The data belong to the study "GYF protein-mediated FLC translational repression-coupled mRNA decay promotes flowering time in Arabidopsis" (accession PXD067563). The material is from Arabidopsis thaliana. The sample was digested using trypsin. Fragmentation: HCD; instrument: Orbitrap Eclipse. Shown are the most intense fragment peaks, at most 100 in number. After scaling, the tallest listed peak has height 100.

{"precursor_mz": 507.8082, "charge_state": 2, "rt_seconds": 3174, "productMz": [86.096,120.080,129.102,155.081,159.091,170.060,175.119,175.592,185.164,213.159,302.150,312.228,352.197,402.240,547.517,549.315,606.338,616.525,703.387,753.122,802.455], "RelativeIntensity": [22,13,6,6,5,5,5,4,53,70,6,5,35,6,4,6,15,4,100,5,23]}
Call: VIVPGFIGGR
Reliability: near certain, 99%
Also possible: n/a
Formula: C48H79N13O11
Monoisotopic mass: 1013.6022 Da
Matched intensity: 90%
Cleavages seen: 5 of 9
Fragment annotation: 86.096 (imm L/I), 120.080 (imm F), 155.081 (PG internal), 175.119 (y1), 185.164 (a2), 213.159 (b2), 302.150 (PGF internal), 312.228 (b3), 352.197 (y7^2), 549.315 (y5), 606.338 (y6), 703.387 (y7), 802.455 (y8)